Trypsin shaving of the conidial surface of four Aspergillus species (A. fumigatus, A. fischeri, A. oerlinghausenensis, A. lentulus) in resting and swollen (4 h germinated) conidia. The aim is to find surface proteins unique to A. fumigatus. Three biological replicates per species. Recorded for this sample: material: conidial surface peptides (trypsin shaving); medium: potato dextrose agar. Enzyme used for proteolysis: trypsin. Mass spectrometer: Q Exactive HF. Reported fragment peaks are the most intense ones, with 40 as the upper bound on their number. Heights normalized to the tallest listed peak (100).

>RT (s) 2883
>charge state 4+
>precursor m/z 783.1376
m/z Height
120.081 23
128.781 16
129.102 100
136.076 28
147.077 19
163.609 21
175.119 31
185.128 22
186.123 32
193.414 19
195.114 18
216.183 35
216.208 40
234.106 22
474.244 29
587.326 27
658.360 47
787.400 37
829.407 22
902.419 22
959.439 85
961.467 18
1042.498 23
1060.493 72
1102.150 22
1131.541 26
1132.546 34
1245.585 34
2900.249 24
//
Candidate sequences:
- IPRGSEAARAGEEFGKEVNATGDEAINNAR 90%
Elemental formula: C129H209N43O48; Calculated mass: 3128.5235 Da; Precursor error: -0.7 ppm; Matched intensity: 57%; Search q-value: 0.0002; Measured neutral mass: 3128.521 Da; Residues the ladder does not order: I1-V18, N27-A29
Matched peaks: 120.081 (imm F); 175.119 (y1); 185.128 (int AI); 186.123 (int GK); 474.244 (y4); 587.326 (y5); 658.360 (y6); 787.400 (y7); 902.419 (y8); 959.439 (y9); 1042.498 (y10-H2O); 1060.493 (y10); 1131.541 (y11); 1132.546 (y11 iso1); 1245.585 (y12)